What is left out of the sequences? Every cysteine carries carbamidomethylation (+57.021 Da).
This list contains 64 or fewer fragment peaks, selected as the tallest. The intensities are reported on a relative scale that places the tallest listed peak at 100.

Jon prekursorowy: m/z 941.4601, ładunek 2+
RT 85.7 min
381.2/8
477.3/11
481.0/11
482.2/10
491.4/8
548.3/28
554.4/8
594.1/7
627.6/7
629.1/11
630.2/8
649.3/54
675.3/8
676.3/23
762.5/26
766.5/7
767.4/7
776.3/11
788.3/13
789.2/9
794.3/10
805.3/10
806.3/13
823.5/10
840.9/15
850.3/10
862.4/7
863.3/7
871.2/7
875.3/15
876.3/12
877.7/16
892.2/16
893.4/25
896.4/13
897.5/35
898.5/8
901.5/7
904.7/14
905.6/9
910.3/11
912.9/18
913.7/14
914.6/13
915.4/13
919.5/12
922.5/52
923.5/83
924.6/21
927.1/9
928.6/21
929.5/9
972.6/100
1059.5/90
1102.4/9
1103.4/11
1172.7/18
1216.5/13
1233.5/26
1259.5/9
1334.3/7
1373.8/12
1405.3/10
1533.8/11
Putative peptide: NSFCNSLSPILTATNSR (99%)
Modified residues: only the fixed ones
Chemical formula: C78H128N24O28S
Precursor error: +0.3 ppm
Explained intensity: 46%
Bond coverage: 11 of 16
Protein: Inositol hexakisphosphate kinase 1 (KCS1, Q12494)
Residues: 663-679
Precursor neutral mass: 1880.906 Da
Residues the ladder does not order: N1-S2, P9-I10, T14-R17
Explained peaks: y4+ at 477.3 | y5+ at 548.3 | y6+ at 649.3 | y7+ at 762.5 | b7-H2O+ at 805.3 | b7-NH3+ at 806.3 | b7+ at 823.5 | y15++ at 840.9 | b8-H2O+ at 892.2 | b8-NH3+ at 893.4 | b8+ at 910.3 | y9+ at 972.6 | y10+ at 1059.5 | b10-H2O+ at 1102.4 | b10-NH3+ at 1103.4 | y11+ at 1172.7 | b11-NH3+ at 1216.5 | b11+ at 1233.5 | y12+ at 1259.5 | y13+ at 1373.8 | y14+ at 1533.8

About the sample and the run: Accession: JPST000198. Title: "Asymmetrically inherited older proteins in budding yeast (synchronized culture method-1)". The biological material was derived from Saccharomyces cerevisiae. Experimental condition: material: daughter cells; treatment: alpha-factor synchronization; time: one cell cycle after G1 release; fraction: fraction 21. Enzymatic digestion was performed using trypsin. Which instrument? LTQ Orbitrap. Fragment tolerance: 0.5 m/z.